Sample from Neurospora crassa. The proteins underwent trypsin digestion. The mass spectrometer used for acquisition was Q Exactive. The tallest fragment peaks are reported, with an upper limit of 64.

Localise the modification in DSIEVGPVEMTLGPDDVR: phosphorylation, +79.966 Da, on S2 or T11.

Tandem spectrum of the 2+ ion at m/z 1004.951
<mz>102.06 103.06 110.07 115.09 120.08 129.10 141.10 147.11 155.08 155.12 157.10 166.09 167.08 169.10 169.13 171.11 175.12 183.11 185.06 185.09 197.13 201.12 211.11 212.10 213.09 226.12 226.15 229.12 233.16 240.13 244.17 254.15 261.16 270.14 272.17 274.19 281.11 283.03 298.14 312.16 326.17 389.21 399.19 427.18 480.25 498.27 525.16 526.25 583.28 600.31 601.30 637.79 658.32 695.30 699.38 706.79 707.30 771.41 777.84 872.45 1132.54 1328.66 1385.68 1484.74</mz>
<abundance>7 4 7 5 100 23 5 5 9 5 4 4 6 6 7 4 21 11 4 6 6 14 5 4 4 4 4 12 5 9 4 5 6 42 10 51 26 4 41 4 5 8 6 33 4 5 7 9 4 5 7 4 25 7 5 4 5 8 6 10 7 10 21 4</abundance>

The site is S2, that is, DS(ph)IEVGPVEMTLGPDDVR. S2 fits y8 at 872.45, y12 at 1328.66 and y13 at 1385.68; the alternative, T11, fails to.

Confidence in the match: 99%
Fragment matches: y1 175.12, y2 274.19, y3 389.21, y5 601.30, y6 658.32, y7 771.41, y8 872.45, y10 1132.54, y12 1328.66, y13 1385.68, y14 1484.74, b2 283.03, b4 525.16, b2-H3PO4 185.06, b3-H3PO4 298.14, b4-H3PO4 427.18, b5-H3PO4 526.25, b6-H3PO4 583.28, VGP internal 254.15, PVE internal 326.17, imm(E) 102.06